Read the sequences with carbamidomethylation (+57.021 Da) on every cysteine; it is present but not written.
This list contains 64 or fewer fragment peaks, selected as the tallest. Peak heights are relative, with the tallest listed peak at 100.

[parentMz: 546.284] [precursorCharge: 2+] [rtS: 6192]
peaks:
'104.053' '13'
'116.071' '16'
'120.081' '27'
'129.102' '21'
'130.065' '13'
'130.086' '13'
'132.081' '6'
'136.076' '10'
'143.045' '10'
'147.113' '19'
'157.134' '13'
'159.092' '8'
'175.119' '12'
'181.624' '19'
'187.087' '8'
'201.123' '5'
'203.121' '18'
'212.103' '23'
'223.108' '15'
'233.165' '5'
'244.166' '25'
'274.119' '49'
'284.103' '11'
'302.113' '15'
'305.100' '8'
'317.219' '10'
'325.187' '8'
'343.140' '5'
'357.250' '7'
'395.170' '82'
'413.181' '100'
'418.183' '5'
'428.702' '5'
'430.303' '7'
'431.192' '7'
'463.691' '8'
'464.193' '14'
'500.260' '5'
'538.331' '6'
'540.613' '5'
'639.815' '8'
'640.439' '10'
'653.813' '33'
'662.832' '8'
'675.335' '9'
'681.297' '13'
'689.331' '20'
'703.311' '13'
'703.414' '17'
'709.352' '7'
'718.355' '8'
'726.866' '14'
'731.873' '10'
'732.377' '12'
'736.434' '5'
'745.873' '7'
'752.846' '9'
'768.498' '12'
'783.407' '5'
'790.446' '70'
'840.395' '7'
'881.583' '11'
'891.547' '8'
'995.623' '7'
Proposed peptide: DWSSWLGLK
How sure: 99%
Modified residues: none | Elemental formula: C52H74N12O14 | Calculated monoisotopic mass: 1090.5447 Da | Matched intensity: 25% | Cleavages seen: 5 of 8 | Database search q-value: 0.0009 | Precursor neutral mass: 1090.553 Da
Ion assignments:
- y1, 147.113
- y3, 317.219
- y4, 430.303
- y6, 703.414
- y7, 790.446
- b2, 302.113
- y1-H2O, 129.102
- y1-NH3, 130.086
- b2-H2O, 284.103
- a2, 274.119
- Imm-W, 159.092

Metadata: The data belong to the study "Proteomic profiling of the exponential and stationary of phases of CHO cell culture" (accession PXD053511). The sample originates from Cricetulus griseus. Sample conditions: strain: CHO-K1GS (non-antibody producing); material: cell pellet; medium: CD FortiCHO with 4 mM L-glutamine; treatment: cycloheximide before harvest; dose: 100 µg/ml for 5 min; time: 96 h (exponential phase). The sample was digested using trypsin. The spectra come from Orbitrap Eclipse, and fragmentation was by HCD.